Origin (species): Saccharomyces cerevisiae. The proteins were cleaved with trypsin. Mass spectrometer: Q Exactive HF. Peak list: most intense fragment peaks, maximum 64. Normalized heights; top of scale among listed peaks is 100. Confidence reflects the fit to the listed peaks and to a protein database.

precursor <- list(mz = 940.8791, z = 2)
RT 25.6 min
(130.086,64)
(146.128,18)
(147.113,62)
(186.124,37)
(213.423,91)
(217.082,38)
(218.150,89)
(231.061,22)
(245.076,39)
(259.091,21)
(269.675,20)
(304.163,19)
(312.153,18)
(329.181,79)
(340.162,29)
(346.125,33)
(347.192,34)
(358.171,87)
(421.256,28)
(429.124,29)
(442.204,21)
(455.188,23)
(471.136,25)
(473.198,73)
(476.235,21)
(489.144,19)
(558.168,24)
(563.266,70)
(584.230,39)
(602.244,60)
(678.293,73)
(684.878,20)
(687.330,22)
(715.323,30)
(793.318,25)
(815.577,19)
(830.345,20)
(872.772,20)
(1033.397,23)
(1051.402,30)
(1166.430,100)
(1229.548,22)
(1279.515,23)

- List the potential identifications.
  GGKDDEIDEEDDSEEAK, 99%

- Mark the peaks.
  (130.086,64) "y1-NH3"
(146.128,18) "?"
(147.113,62) "y1"
(186.124,37) "internal GK"
(213.423,91) "?"
(217.082,38) "internal SE"
(218.150,89) "y2"
(231.061,22) "internal DD"
(245.076,39) "internal DE"
(259.091,21) "internal EE"
(269.675,20) "?"
(304.163,19) "?"
(312.153,18) "?"
(329.181,79) "y3-H2O"
(340.162,29) "b4-H2O"
(346.125,33) "internal SEE"
(347.192,34) "y3"
(358.171,87) "b4"
(421.256,28) "?"
(429.124,29) "?"
(442.204,21) "?"
(455.188,23) "b5-H2O"
(471.136,25) "?"
(473.198,73) "b5"
(476.235,21) "y4"
(489.144,19) "internal DEED"
(558.168,24) "?"
(563.266,70) "y5"
(584.230,39) "b6-H2O"
(602.244,60) "b6"
(678.293,73) "y6"
(684.878,20) "?"
(687.330,22) "a7"
(715.323,30) "b7"
(793.318,25) "y7"
(815.577,19) "?"
(830.345,20) "b8"
(872.772,20) "?"
(1033.397,23) "y9-H2O"
(1051.402,30) "y9"
(1166.430,100) "y10"
(1229.548,22) "?"
(1279.515,23) "y11"

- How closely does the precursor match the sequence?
  The expected m/z is 940.8794, making the error -0.3 ppm.